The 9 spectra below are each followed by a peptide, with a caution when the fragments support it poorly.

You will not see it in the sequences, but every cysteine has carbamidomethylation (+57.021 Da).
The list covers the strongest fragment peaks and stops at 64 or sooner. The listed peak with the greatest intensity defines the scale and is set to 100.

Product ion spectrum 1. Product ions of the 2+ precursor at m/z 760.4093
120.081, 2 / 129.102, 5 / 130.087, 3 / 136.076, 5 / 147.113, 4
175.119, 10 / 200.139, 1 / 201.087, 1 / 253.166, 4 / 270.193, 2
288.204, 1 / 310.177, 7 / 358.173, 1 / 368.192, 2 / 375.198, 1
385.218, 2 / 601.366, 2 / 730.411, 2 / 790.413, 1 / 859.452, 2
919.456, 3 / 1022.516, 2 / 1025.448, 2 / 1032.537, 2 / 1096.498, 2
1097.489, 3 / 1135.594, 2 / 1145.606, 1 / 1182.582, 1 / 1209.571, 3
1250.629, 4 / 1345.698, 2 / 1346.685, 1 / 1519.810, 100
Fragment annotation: 175.119: y1 +R, 375.198: y3 +AE, 601.366: y5 +II, 730.411: y6 +Q(deam), 859.452: y7 +E, 1022.516: y8 +Y, 1135.594: y9 +L, 1250.629: y10 +D, 270.193: b2 +IR, 385.218: b3 +D, 790.413: b6 +LYE, 919.456: b7 +Q(deam), 1032.537: b8 +I, 1345.698: b11 +IAE, 358.173: y3-NH3, 253.166: b2-NH3, 368.192: b3-NH3, 1519.810: parent, 136.076: Imm-Y
Proposed sequence: IRDLYEQ(deam)IIAER, 0.99

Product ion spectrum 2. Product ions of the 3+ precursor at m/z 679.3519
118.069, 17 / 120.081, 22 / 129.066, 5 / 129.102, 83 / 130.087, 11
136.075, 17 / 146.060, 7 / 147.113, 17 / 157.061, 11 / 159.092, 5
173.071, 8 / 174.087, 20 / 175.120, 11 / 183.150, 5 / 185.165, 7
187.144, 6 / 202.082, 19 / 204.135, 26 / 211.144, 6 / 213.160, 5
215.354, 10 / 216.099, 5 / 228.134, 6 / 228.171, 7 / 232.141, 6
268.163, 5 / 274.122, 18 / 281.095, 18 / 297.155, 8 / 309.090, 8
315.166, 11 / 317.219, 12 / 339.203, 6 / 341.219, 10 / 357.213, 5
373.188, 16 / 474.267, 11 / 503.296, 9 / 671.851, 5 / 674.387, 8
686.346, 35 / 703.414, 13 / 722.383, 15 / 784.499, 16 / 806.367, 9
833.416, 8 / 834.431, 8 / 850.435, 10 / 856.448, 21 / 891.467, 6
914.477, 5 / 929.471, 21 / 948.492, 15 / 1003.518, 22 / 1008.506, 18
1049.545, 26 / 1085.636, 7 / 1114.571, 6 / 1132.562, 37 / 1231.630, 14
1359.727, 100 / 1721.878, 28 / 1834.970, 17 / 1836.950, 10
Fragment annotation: 147.113: y1 +K, 204.135: y2 +G, 317.219: y3 +I, 722.383: y6 +NTW(kyn), 850.435: y7 +Q, 1008.506: y9 +SA, 1721.878: y15, 1834.970: y16 +L, 202.082: b2 +NS, 315.166: b3 +L, 929.471: b8, 129.102: y1-H2O, 130.087: y1-NH3, 833.416: y7-NH3, 297.155: b3-H2O, 174.087: a2, 159.092: Imm-W
Proposed sequence: NSLTDRIEVSAQNTW(kyn)IGK, 0.55 / other, 0.45

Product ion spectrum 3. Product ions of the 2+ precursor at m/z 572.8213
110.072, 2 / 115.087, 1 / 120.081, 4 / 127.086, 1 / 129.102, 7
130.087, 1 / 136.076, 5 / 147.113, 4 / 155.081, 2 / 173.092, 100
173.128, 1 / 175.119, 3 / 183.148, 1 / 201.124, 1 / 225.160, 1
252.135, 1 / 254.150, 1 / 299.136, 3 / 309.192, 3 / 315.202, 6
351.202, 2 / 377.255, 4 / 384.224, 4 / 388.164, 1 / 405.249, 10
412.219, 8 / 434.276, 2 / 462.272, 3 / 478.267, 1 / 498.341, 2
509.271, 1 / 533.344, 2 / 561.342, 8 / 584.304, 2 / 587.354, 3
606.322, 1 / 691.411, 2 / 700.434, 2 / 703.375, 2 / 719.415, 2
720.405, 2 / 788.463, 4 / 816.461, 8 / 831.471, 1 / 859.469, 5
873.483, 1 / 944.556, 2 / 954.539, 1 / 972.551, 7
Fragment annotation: 173.092: y2 +PG, 584.304: y7, 254.150: b3 +VGP, 351.202: b4 +P, 561.342: b6 +PL, 859.469: b10, 972.551: b11 +L, 155.081: y2-H2O, 873.483: y10-H2O, 954.539: b11-H2O, 129.102: a2, 533.344: a6, 831.471: a10, 944.556: a11, 252.135: internal GPP, 299.136: internal PSGG, 405.249: internal PPPL, 412.219: internal PSGGL, 509.271: internal PLPSGG
Proposed sequence: VGPPPLPSGGLPG, 0.75 / other, 0.25

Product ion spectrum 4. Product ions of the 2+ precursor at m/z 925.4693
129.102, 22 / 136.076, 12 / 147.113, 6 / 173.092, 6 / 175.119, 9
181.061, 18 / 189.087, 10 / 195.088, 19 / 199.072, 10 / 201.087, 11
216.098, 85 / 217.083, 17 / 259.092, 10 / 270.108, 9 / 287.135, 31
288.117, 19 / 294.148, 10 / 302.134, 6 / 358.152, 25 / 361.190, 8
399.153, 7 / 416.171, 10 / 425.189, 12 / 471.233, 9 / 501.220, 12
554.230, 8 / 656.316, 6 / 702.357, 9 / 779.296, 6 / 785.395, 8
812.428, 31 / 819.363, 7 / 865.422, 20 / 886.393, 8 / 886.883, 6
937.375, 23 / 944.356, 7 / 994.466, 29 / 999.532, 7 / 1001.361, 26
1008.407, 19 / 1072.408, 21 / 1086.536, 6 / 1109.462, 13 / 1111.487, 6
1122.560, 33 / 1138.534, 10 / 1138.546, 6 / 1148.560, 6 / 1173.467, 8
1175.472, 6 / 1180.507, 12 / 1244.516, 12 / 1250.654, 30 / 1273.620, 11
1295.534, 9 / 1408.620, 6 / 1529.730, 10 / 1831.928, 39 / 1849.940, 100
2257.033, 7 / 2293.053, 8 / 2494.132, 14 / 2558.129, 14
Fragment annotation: 175.119: y1 +R, 702.357: y6, 865.422: y7 +Y, 994.466: y8 +E, 1122.560: y9 +K, 1250.654: y10 +K, 501.220: b4, 1849.940: parent, 136.076: Imm-Y
Proposed sequence: ELEEVKKEYPD(-h2o)AYVR, 0.85 / other, 0.15

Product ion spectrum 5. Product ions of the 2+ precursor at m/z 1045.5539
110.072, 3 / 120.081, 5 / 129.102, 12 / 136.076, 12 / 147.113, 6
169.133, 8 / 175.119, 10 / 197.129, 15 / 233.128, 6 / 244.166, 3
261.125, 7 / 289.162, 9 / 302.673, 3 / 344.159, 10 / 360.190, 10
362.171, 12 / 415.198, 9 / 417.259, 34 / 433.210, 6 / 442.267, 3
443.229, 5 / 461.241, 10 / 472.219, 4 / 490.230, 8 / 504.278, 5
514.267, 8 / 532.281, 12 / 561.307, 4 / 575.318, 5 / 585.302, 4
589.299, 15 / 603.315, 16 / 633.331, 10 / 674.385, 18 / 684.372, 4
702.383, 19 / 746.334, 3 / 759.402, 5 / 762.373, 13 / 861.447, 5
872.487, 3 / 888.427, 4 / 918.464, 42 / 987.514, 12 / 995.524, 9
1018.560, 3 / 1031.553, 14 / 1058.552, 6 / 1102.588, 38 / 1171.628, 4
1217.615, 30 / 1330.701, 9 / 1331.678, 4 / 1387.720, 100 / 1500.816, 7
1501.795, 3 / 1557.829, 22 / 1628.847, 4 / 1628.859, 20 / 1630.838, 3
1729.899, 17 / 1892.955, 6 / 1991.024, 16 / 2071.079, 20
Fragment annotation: 175.119: y1 +R, 289.162: y3 +GG, 417.259: y4 +K, 633.331: y6 +TD, 762.373: y7 +E, 861.447: y8 +V, 918.464: y9 +G, 1031.553: y10 +I, 1102.588: y11 +A, 1217.615: y12 +D, 1330.701: y13 +L, 1387.720: y14 +G, 1500.816: y15 +I, 1628.859: y17 +AG, 1729.899: y18 +T, 1892.955: y19 +Y, 995.524: y20++ +P, 197.129: b2 +VP, 360.190: b3 +Y, 461.241: b4 +T, 532.281: b5 +A, 589.299: b6 +G, 702.383: b7 +I, 759.402: b8 +G, 872.487: b9 +L, 987.514: b10 +D, 1058.552: b11 +A, 1171.628: b12 +I, 1557.829: b16, 443.229: b4-H2O, 514.267: b5-H2O, 684.372: b7-H2O, 169.133: a2, 561.307: a6, 674.385: a7, 233.128: internal PY-CO, 261.125: internal PY, 344.159: internal PYT-H2O, 362.171: internal PYT, 433.210: internal PYTA, 490.230: internal PYTAG, 603.315: internal PYTAGI, 136.076: Imm-Y
Proposed sequence: VPYTAGIGLDAIGVETDKGGR picked at isotope +1, 0.99

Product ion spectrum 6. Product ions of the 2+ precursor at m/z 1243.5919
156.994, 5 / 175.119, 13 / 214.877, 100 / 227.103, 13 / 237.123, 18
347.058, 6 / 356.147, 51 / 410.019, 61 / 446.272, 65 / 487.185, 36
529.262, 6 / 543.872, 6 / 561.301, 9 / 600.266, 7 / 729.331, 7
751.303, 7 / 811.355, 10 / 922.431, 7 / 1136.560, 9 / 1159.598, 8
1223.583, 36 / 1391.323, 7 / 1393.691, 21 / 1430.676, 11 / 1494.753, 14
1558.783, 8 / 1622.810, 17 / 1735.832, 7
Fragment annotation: 175.119: y1 +R, 446.272: y4 +SIA, 561.301: y5 +N(deam), 922.431: y8 +DVM(ox), 1136.560: y10 +TI, 1223.583: y11 +S, 1393.691: y13 +GI, 1494.753: y14 +T, 1622.810: y15 +Q, 751.303: b6, 1159.598: y11-CH4SO, 237.123: a2, 356.147: internal PEE, 487.185: internal PEEM, 600.266: internal PEEMI
Proposed sequence: TYPEEMIQTGISTIDVM(ox)N(deam)SIAR, 0.90

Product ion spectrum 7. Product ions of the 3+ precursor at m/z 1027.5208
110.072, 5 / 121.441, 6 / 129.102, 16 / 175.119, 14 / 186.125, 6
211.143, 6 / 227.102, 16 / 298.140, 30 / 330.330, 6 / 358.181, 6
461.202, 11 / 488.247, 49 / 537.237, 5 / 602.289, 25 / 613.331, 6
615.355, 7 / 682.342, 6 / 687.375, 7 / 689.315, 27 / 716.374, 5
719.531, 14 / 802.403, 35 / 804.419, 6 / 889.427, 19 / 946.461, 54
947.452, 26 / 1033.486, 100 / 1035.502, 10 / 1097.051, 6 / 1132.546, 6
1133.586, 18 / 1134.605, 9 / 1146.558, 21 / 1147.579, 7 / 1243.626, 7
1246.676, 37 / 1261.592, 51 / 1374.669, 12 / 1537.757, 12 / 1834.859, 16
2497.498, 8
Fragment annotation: 175.119: y1 +R, 488.247: y4 +PSE, 602.289: y5 +N, 802.403: y7 +SI, 889.427: y8 +S, 946.461: y9 +G, 1033.486: y10 +S, 1146.558: y11 +I, 1261.592: y12 +D, 1374.669: y13 +L, 1537.757: y14 +Y, 1834.859: y17 +PEA, 1133.586: b12, 1246.676: b13 +L, 1147.579: y22-H2O++, 186.125: internal GK, 211.143: internal PI, 227.102: internal PE, 298.140: internal PEA, 461.202: internal PEAY, 689.315: internal PEAYLD
Proposed sequence: GSGKPIDNGPPILPEAYLDISGSSINPSER, 0.90

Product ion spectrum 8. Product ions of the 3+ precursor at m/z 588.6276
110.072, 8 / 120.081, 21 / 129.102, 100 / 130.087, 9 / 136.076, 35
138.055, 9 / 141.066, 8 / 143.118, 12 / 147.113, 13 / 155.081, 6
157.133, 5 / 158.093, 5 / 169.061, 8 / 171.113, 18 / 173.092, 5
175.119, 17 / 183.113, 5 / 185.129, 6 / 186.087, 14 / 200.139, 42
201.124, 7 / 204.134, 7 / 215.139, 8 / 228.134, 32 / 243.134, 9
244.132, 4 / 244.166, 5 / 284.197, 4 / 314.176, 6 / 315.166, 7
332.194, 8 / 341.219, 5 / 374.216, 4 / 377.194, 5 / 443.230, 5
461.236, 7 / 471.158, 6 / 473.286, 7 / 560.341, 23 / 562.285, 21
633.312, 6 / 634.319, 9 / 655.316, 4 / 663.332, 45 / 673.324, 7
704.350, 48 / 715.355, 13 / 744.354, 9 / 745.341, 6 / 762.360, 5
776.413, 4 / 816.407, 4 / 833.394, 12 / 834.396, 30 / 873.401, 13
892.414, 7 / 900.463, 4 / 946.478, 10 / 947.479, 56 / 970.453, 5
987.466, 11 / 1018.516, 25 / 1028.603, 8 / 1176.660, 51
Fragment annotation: 147.113: y1 +K, 204.134: y2 +G, 332.194: y3 +Q, 461.236: y4 +E, 562.285: y5 +T, 663.332: y6 +T, 776.413: y7 +I, 186.087: b2 +AN, 987.466: b9, 129.102: y1-H2O, 130.087: y1-NH3, 315.166: y3-NH3, 443.230: y4-H2O, 715.355: y13-NH3++, 169.061: b2-NH3, 655.316: b6-H2O, 158.093: a2
Proposed sequence: ANMDKLAENITTEQGK picked at isotope +1, 0.99

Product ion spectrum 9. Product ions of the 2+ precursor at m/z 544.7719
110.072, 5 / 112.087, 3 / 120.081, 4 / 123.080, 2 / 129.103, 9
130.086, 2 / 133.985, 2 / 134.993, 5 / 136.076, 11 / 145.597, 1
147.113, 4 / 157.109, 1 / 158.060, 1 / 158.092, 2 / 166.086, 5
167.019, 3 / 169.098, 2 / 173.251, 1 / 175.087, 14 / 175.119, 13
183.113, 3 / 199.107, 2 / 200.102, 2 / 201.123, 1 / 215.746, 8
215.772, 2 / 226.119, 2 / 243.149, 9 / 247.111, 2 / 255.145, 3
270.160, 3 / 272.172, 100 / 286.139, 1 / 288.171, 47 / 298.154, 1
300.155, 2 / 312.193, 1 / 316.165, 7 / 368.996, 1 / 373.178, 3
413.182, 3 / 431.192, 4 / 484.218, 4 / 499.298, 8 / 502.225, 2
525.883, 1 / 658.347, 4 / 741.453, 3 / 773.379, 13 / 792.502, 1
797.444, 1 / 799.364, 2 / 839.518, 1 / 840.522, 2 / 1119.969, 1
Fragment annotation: 175.119: y1 +R, 272.172: y2 +P, 658.347: y6, 773.379: y7 +D, 316.165: b2 +W(ox)I, 431.192: b3 +D, 502.225: b4 +A, 157.109: y1-H2O, 158.092: y1-NH3, 255.145: y2-NH3, 298.154: b2-H2O, 413.182: b3-H2O, 484.218: b4-H2O, 799.364: b7-H2O, 175.087: a1, 288.171: a2, 183.113: internal LS-H2O, 201.123: internal LS, 300.155: internal IDA, 112.087: Imm-R-NH3
Proposed sequence: W(ox)IDALSDPR, 0.60 / other, 0.40

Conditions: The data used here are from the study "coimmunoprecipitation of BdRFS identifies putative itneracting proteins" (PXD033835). Derived from Brachypodium distachyon. Co-IP eluates run briefly on 12.5% SDS-PAGE, excised as single band, reduced, alkylated, in-gel trypsin digested; nanoLC on C18 PepMap 25 cm, 30 min gradient; Q Exactive HF-X top-15 DDA with HCD. Proteolytic enzyme: trypsin. Fragment peaks have been charge-reduced to 1+ wherever their charge could be determined.